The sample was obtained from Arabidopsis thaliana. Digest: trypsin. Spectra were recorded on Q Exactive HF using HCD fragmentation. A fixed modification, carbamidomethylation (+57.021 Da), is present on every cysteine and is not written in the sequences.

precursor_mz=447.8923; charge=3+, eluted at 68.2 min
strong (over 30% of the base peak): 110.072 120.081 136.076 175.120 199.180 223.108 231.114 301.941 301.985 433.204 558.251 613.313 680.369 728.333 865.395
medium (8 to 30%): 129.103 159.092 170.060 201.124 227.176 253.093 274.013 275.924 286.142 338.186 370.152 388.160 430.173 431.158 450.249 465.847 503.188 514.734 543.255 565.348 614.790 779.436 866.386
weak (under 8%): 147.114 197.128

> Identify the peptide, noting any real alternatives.
LLSYHDYFQR - almost certain, 99%

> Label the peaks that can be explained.
- 110.072: Imm-H
- 120.081: Imm-F
- 136.076: Imm-Y
- 175.120: y1
- 199.180: a2
- 201.124: int(LS)
- 227.176: b2
- 253.093: int(HD)
- 370.152: int(SYH-H2O)
- 388.160: int(SYH)
- 433.204: y6++
- 450.249: y3
- 503.188: int(SYHD)
- 514.734: y7++
- 558.251: y8++
- 613.313: y4
- 614.790: y9++
- 728.333: y5
- 865.395: y6